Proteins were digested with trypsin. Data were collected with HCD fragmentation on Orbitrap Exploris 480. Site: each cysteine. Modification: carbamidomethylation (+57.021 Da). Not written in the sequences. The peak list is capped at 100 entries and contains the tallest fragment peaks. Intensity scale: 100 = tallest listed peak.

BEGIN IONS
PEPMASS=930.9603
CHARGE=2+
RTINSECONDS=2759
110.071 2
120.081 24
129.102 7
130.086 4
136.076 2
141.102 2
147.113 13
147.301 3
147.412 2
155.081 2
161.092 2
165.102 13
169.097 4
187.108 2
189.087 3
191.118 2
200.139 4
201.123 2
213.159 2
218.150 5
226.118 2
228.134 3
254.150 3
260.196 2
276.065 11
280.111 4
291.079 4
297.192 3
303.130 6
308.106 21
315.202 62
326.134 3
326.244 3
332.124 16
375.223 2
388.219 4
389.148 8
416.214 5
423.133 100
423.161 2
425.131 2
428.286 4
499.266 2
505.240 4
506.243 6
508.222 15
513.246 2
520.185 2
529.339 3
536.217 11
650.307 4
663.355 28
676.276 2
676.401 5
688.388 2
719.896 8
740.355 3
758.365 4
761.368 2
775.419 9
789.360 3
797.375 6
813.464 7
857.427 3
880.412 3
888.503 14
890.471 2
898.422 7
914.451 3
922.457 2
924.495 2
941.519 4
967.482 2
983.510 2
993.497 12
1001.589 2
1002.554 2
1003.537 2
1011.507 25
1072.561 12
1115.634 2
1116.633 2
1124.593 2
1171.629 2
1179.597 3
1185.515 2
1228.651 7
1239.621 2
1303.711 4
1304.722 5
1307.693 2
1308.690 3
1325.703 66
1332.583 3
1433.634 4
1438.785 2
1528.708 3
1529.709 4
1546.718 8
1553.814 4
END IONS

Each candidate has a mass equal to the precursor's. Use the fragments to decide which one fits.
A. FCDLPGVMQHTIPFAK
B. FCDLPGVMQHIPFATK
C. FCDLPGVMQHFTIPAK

Choice C (FCDLPGVMQHFTIPAK). b and y ions with a match: 19 for A, 18 for B and 25 for C.

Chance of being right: 0.99
Fragment annotation:
imm. H: 110.071
imm. F: 120.081
y1-H2O: 129.102
y1-NH3: 130.086
int. PA-CO: 141.102
y1: 147.113
int. PG: 155.081
int. PA: 169.097
y2-H2O: 200.139
y2-NH3: 201.123
y2: 218.150
int. PGV: 254.150
int. CD: 276.065
a2: 280.111
y3-H2O: 297.192
b2: 308.106
y3: 315.202
int. CDL: 389.148
b3: 423.133
y4: 428.286
int. HFTI: 499.266
a4: 508.222
int. PGVMQ: 513.246
y5: 529.339
b4: 536.217
int. PGVMQH: 650.307
y12^2: 663.355
y6: 676.401
y13^2: 719.896
a7: 761.368
b7: 789.360
y7: 813.464
y15^2: 857.427
y8-NH3: 924.495
y8: 941.519
y9: 1072.561
y10: 1171.629
b10: 1185.515
y11: 1228.651
y12-H2O: 1307.693
y12-H2O iso1: 1308.690
y12: 1325.703
b11: 1332.583
b12: 1433.634
y13: 1438.785
b13-H2O: 1528.708
b13-H2O iso1: 1529.709
b13: 1546.718
y14: 1553.814